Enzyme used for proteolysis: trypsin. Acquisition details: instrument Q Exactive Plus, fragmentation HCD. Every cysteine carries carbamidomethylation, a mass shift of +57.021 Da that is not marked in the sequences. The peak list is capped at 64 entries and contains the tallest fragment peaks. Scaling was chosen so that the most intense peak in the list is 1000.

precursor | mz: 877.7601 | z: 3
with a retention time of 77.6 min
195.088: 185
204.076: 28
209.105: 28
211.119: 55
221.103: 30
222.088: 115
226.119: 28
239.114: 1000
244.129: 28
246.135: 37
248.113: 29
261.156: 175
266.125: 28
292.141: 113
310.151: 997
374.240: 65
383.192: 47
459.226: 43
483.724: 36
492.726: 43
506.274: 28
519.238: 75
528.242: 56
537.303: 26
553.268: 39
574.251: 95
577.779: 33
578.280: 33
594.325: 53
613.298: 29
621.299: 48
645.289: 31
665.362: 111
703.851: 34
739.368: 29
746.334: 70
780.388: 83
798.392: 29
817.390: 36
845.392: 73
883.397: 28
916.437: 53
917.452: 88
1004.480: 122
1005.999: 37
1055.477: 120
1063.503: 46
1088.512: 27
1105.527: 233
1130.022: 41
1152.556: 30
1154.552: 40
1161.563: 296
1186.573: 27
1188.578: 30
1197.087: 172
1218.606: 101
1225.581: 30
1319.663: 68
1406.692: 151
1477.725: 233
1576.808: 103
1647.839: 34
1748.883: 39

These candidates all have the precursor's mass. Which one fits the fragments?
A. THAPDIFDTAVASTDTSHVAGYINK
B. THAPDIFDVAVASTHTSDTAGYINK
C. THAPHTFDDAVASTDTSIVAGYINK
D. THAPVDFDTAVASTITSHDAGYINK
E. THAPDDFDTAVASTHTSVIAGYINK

Candidate D. Matched b and y ions by option: 9 for A, 9 for B, 9 for C, 36 for D and 9 for E.

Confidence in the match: secure
Peak identities: 209.105 = internal HA | 211.119 = a2 | 221.103 = b2-18 | 239.114 = b2 | 244.129 = y2-17 | 261.156 = y2 | 292.141 = b3-18 | 310.151 = b3 | 374.240 = y3 | 383.192 = internal APVD | 459.226 = y8^2 | 483.724 = b9-18^2 | 492.726 = b9^2 | 506.274 = b5 | 519.238 = b10-18^2 | 528.242 = b10^2 | 537.303 = y4 | 553.268 = y10^2 | 574.251 = internal PVDFD | 577.779 = b11^2 | 578.280 = b11^2 iso1 | 594.325 = y5 | 613.298 = b12^2 | 621.299 = b6 | 665.362 = y6 | 703.851 = y13^2 | 739.368 = y14^2 | 780.388 = y7 | 798.392 = y23^3 | 883.397 = b8 | 917.452 = y8 | 1004.480 = y9 | 1005.999 = y19^2 | 1055.477 = b10 | 1063.503 = y20^2 | 1088.512 = y10-17 | 1105.527 = y10 | 1152.556 = y22-18^2 | 1154.552 = b11 | 1161.563 = y22^2 | 1188.578 = y23-17^2 | 1197.087 = y23^2 | 1218.606 = y11 | 1225.581 = b12 | 1319.663 = y12 | 1406.692 = y13 | 1477.725 = y14 | 1576.808 = y15 | 1647.839 = y16 | 1748.883 = y17